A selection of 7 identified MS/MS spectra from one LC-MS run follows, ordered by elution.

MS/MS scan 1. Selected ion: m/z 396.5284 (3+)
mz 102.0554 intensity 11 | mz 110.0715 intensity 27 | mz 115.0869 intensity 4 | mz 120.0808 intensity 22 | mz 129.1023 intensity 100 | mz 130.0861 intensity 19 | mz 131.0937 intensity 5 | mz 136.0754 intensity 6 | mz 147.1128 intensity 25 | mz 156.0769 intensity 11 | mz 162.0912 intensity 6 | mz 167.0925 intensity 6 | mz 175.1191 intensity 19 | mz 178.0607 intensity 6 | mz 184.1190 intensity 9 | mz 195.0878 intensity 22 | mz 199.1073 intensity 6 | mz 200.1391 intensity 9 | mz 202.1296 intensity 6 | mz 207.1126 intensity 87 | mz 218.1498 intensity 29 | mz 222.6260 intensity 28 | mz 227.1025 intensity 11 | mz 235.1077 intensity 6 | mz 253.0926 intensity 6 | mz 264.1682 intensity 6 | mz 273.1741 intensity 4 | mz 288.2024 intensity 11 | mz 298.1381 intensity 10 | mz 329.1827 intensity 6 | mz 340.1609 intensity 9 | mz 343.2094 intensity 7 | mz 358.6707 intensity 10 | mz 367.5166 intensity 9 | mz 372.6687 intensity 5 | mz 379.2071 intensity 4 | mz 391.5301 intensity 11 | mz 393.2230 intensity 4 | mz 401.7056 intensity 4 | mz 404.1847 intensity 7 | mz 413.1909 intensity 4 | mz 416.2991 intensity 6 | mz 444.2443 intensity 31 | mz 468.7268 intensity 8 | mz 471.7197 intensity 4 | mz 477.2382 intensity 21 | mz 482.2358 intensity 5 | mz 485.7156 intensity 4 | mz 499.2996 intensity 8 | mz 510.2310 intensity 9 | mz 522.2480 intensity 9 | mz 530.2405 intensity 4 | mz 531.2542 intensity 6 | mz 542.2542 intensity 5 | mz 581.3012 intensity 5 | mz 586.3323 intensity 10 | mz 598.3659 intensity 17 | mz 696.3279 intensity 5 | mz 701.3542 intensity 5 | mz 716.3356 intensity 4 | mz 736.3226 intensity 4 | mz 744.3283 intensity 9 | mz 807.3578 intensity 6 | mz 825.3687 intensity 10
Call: SFKEDHPEAK [firm]
Residues whose order the peaks leave open: P7-E8
Fragment ions: y1-H2O at 129.1023 | a2 at 207.1126 | y4 at 444.2443 | y2 at 218.1498 | y4 2+ at 222.6260 | Imm-H at 110.0715 | y1 at 147.1128 | Imm-F at 120.0808 | y8 2+ at 477.2382 | y1-NH3 at 130.0861 | Imm-E at 102.0554 | PE internal at 227.1025 | PEA internal at 298.1381 | y7 at 825.3687 | KEDH internal at 510.2310 | b6 at 744.3283 | y2-H2O at 200.1391 | y9 3+ at 367.5166 | y8-NH3 2+ at 468.7268 | y7-H2O 2+ at 404.1847 | b2 at 235.1077 | y7-H2O at 807.3578 | DH internal at 253.0926 | y3-H2O at 329.1827 | PE-CO internal at 199.1073 | b6 2+ at 372.6687 | y9-NH3 2+ at 542.2542 | y5 at 581.3012 | y6 at 696.3279 | y7 2+ at 413.1909 | b8 2+ at 485.7156 | a6 at 716.3356

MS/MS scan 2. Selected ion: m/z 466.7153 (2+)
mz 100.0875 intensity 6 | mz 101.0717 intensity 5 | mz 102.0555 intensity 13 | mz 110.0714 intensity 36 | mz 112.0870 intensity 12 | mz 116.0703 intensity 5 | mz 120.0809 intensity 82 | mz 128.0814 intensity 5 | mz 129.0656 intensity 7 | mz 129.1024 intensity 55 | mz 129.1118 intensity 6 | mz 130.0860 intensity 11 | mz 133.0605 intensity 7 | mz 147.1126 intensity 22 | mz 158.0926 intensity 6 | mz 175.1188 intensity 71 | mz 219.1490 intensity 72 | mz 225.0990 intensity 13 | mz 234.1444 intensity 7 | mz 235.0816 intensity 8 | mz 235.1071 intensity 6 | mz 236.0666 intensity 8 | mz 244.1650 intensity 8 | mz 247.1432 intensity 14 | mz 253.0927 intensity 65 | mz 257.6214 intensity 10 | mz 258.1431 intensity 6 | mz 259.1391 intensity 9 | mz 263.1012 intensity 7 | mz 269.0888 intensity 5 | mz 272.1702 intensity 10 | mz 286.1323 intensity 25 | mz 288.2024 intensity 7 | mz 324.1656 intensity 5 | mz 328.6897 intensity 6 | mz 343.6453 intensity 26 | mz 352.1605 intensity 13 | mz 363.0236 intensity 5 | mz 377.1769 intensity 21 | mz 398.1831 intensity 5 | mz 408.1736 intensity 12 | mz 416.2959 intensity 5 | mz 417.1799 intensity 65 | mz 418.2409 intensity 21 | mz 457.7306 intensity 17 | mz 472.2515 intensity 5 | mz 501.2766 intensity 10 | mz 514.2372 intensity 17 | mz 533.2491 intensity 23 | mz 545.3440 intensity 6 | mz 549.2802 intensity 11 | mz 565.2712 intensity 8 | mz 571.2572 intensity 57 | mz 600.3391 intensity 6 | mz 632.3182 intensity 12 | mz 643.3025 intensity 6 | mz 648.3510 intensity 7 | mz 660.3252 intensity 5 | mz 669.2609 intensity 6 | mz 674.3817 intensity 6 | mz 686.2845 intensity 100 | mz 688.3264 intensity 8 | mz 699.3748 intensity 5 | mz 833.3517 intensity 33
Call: VFDGHSDR [firm]
Residues whose order the peaks leave open: S6-D7
Fragment ions: y6 at 686.2845 | Imm-F at 120.0809 | a2 at 219.1490 | y1 at 175.1188 | y7 2+ at 417.1799 | y5 at 571.2572 | Imm-H at 110.0714 | y7 at 833.3517 | y6 2+ at 343.6453 | y5 2+ at 286.1323 | y3 at 377.1769 | y4 at 514.2372 | b2 at 247.1432 | HS internal at 225.0990 | y7-H2O 2+ at 408.1736 | Imm-R-NH3 at 112.0870 | y4 2+ at 257.6214 | FD internal at 263.1012 | y1-NH3 at 158.0926 | y6-NH3 at 669.2609 | Imm-R at 129.1118 | FD-CO internal at 235.1071

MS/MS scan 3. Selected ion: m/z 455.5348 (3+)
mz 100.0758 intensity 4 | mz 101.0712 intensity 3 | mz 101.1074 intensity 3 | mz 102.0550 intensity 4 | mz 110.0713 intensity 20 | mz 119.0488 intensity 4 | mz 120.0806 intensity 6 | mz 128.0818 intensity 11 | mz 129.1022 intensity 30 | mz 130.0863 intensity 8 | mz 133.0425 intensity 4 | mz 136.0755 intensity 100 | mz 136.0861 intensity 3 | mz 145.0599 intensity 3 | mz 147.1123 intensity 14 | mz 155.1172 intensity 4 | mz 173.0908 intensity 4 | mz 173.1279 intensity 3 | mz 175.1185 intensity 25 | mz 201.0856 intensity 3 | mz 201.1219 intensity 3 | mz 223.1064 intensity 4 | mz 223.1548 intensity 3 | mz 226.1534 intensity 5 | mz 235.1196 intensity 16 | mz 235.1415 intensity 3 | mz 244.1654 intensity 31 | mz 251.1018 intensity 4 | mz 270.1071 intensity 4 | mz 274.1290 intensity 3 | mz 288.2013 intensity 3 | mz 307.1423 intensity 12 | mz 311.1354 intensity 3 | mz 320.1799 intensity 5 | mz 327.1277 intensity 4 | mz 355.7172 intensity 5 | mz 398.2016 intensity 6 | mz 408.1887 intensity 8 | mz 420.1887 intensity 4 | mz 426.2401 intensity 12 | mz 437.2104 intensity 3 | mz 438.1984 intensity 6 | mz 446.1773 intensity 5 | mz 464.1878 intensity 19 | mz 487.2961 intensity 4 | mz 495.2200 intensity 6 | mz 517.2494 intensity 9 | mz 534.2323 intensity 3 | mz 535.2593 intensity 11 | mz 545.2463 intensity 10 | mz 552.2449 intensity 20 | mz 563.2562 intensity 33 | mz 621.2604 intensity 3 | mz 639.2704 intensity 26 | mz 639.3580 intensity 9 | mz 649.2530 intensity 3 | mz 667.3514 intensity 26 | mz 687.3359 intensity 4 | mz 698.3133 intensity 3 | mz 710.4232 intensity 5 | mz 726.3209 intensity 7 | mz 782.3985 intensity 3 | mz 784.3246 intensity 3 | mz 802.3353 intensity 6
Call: HPGDGVYSGSTC[+57.0215]K [firm]
Residues whose order the peaks leave open: H1-P2, G3-G5
Fragment ions: Imm-Y at 136.0755 | b6 at 563.2562 | y1-H2O at 129.1022 | y6 at 639.2704 | Imm-H at 110.0713 | y5 at 552.2449 | b5 at 464.1878 | b2 at 235.1196 | y1 at 147.1123 | y2 at 307.1423 | a6 at 535.2593 | b6-H2O at 545.2463 | y1-NH3 at 130.0863 | y3 at 408.1887 | b7 at 726.3209 | y7 at 802.3353 | y4 at 495.2200 | b5-H2O at 446.1773 | Imm-C(cam) at 133.0425 | PGD internal at 270.1071 | YS-CO internal at 223.1064 | PGDG internal at 327.1277 | YS internal at 251.1018 | y5-H2O at 534.2323 | y6-H2O 2+ at 311.1354 | y6-H2O at 621.2604 | Imm-K at 101.1074 | y7-H2O at 784.3246 | b3-H2O at 274.1290 | SG internal at 145.0599

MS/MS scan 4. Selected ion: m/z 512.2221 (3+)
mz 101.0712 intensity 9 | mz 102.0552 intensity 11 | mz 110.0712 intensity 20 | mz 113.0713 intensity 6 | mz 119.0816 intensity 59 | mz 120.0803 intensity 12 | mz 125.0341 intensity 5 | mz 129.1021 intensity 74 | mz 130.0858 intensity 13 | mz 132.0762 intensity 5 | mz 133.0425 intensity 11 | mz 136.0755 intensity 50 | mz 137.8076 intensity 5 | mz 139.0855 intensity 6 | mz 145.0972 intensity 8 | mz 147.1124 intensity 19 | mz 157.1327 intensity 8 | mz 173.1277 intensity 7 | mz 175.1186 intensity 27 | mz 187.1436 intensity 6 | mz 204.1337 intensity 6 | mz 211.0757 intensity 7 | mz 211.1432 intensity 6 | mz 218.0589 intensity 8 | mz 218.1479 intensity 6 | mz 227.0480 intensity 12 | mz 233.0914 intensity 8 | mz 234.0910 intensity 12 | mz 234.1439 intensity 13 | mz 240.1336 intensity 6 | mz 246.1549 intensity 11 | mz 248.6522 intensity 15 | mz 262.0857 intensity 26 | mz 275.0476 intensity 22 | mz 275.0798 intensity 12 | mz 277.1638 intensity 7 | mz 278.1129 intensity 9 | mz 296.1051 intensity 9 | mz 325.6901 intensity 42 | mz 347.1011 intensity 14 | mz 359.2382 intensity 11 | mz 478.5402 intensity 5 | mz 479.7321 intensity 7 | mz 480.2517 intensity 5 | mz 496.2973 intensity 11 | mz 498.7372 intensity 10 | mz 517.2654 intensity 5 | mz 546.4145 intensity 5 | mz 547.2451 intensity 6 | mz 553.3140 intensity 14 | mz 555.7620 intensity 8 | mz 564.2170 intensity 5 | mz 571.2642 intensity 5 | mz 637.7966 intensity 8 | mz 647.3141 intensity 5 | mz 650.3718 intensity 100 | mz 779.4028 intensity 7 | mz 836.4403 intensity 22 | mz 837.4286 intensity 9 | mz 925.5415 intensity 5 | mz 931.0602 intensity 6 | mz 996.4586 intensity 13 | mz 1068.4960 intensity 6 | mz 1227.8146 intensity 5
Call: TC[+57.0215]YNC[+57.0215]GEPGHIAR [firm]
Residues whose order the peaks leave open: none
Fragment ions: y6 at 650.3718 | Imm-Y at 136.0755 | y6 2+ at 325.6901 | y1 at 175.1186 | b2 at 262.0857 | y8 at 836.4403 | Imm-H at 110.0712 | y4 2+ at 248.6522 | y5 at 553.3140 | C[+57.0215]GE internal at 347.1011 | y9 at 996.4586 | a2 at 234.0910 | NC[+57.0215] internal at 275.0798 | y4 at 496.2973 | Imm-C(cam) at 133.0425 | y3 at 359.2382 | y2 at 246.1549 | Imm-E at 102.0552 | y9 2+ at 498.7372 | YN internal at 278.1129 | y10 2+ at 555.7620 | C[+57.0215]G internal at 218.0589 | y7 at 779.4028 | y5 2+ at 277.1638 | y10-NH3 2+ at 547.2451 | y12 3+ at 478.5402

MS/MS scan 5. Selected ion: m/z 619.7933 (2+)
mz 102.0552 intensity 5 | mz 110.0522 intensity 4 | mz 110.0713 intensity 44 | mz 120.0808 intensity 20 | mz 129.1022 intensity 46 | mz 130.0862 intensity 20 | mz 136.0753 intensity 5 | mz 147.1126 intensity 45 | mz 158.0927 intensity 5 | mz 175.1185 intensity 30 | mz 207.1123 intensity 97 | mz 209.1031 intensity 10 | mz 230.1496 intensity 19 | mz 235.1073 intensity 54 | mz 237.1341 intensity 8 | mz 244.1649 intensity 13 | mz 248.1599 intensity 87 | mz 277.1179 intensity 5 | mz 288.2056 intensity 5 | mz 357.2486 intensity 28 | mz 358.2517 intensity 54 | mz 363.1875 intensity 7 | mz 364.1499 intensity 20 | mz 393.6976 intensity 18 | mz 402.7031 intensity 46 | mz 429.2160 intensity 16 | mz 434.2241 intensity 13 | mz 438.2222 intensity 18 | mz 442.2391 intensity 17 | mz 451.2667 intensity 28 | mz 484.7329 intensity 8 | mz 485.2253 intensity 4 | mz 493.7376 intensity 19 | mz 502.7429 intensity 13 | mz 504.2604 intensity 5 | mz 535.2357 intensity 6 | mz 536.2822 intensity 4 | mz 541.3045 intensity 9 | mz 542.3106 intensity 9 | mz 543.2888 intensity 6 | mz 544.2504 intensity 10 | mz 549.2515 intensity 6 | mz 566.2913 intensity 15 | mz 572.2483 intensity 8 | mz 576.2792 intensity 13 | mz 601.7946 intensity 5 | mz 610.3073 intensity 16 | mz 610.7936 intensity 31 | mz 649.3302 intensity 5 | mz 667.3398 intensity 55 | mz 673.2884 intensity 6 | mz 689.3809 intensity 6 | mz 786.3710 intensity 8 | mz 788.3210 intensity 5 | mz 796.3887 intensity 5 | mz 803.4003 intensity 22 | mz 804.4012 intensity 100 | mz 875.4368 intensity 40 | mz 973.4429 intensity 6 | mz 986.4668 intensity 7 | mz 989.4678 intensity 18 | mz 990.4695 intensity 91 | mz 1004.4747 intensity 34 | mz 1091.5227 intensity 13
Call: SFEAHTDYIR [firm]
Residues whose order the peaks leave open: none
Fragment ions: y6 at 804.4012 | a2 at 207.1123 | y5 at 667.3398 | b2 at 235.1073 | y6 2+ at 402.7031 | Imm-H at 110.0713 | y7 at 875.4368 | y8 at 1004.4747 | precursor-H2O 2+ at 610.7936 | y1 at 175.1185 | y3 at 451.2667 | Imm-F at 120.0808 | b3 at 364.1499 | y8-H2O 2+ at 493.7376 | y6-H2O 2+ at 393.6976 | y7 2+ at 438.2222 | y7-H2O 2+ at 429.2160 | y4 at 566.2913 | y9 2+ at 576.2792 | y8 2+ at 502.7429 | a5 at 544.2504 | AH internal at 209.1031 | b5 at 572.2483 | y8-H2O at 986.4668 | b6 at 673.2884 | b7 at 788.3210 | Imm-Y at 136.0753 | y1-NH3 at 158.0927 | FE internal at 277.1179 | Imm-E at 102.0552 | y5-H2O at 649.3302 | y2 at 288.2056

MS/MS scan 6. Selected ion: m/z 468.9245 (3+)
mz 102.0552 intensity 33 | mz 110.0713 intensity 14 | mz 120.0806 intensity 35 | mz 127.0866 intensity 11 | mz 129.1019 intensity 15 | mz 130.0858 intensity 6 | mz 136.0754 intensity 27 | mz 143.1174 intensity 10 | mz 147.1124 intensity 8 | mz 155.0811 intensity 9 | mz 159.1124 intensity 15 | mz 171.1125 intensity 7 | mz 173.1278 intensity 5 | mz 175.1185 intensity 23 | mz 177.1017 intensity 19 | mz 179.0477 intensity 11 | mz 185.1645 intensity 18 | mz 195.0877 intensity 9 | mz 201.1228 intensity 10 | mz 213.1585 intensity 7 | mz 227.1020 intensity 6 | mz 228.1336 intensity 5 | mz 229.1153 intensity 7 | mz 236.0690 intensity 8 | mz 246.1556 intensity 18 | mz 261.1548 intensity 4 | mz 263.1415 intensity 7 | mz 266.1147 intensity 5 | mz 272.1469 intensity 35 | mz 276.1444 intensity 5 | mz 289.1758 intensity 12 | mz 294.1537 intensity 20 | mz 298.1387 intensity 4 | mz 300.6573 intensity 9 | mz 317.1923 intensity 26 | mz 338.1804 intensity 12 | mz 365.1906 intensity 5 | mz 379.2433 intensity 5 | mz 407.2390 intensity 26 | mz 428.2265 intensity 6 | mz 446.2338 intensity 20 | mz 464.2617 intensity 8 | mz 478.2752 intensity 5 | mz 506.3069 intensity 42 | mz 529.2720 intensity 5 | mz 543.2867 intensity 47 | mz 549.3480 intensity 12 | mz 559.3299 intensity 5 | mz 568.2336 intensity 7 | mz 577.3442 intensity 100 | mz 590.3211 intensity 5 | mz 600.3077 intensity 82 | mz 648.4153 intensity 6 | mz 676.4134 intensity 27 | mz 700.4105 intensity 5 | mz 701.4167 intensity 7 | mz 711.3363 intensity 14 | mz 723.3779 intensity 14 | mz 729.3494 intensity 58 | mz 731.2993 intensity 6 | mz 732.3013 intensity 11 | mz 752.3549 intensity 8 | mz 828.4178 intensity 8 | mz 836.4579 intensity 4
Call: HGVIVAVEGPEAAR [firm]
Residues whose order the peaks leave open: H1-G2
Fragment ions: b6 at 577.3442 | y6 at 600.3077 | y7 at 729.3494 | y5 at 543.2867 | b5 at 506.3069 | y5 2+ at 272.1469 | Imm-E at 102.0552 | b7 at 676.4134 | y3 at 317.1923 | b4 at 407.2390 | y1 at 175.1185 | y4 at 446.2338 | b3 at 294.1537 | y2 at 246.1556 | VI-CO internal at 185.1645 | Imm-H at 110.0713 | y7-H2O at 711.3363 | b6 2+ at 289.1758 | a6 at 549.3480 | GP-CO internal at 127.0866 | VA-CO internal at 143.1174 | VE-CO internal at 201.1228 | b2 at 195.0877 | GP internal at 155.0811 | y6 2+ at 300.6573 | y8 at 828.4178 | VA internal at 171.1125 | y5-H2O 2+ at 263.1415 | VE internal at 229.1153 | VI internal at 213.1585 | y4-H2O at 428.2265 | a7 at 648.4153 | PE internal at 227.1020 | b3-H2O at 276.1444 | b6-H2O at 559.3299 | a4 at 379.2433 | PEA internal at 298.1387

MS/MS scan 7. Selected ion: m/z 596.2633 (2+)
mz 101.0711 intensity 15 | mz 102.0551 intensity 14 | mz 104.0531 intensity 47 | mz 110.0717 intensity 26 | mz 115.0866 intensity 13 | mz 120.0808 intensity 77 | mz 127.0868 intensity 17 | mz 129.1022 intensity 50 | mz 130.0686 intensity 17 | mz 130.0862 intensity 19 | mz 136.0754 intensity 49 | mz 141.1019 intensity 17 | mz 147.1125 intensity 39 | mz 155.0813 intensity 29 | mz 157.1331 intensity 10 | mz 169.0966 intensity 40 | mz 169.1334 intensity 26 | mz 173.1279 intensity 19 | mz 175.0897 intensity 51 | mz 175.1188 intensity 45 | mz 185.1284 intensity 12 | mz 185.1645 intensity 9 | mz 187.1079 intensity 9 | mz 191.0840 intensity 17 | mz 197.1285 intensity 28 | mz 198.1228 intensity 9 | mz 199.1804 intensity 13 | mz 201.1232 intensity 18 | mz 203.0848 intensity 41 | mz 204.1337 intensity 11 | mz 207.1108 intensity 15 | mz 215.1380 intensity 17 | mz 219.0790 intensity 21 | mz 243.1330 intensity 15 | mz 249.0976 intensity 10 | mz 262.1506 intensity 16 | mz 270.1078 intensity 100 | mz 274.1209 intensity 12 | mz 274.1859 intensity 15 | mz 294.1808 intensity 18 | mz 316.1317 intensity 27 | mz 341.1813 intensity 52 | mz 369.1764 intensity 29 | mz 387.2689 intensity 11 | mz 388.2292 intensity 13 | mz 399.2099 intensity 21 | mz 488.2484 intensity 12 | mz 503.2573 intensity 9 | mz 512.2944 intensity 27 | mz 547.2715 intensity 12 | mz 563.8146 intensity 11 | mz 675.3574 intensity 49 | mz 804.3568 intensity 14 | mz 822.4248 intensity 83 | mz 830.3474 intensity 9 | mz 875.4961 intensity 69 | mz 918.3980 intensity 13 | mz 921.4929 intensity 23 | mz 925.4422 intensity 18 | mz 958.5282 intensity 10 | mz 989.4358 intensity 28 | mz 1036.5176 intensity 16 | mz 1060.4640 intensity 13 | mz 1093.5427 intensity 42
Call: MAANSM[+15.9949]EFFK [firm]
Residues whose order the peaks leave open: S5-F8
Fragment ions: Imm-F at 120.0808 | a2 at 175.0897 | y1-H2O at 129.1022 | Imm-M at 104.0531 | b2 at 203.0848 | y1 at 147.1125 | y8 at 989.4358 | y1-NH3 at 130.0862 | y8-CH4SO at 925.4422 | y2 at 294.1808 | y6 at 804.3568 | Imm-E at 102.0551 | y9 at 1060.4640 | y7 at 918.3980 | b3 at 274.1209

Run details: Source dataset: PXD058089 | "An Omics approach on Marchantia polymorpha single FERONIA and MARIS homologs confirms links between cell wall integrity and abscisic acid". Source species: Marchantia polymorpha. Thalli with rhizoids ground, urea/DTT extraction, chloroform-methanol precipitation, trypsin digest; pooled library SCX StageTip fractionation; EASY-nLC 1200 C18 nanoLC, Q Exactive Plus, data-dependent Top15 HCD. Protein digestion was performed with trypsin. Recorded with HCD fragmentation (instrument: Q Exactive Plus).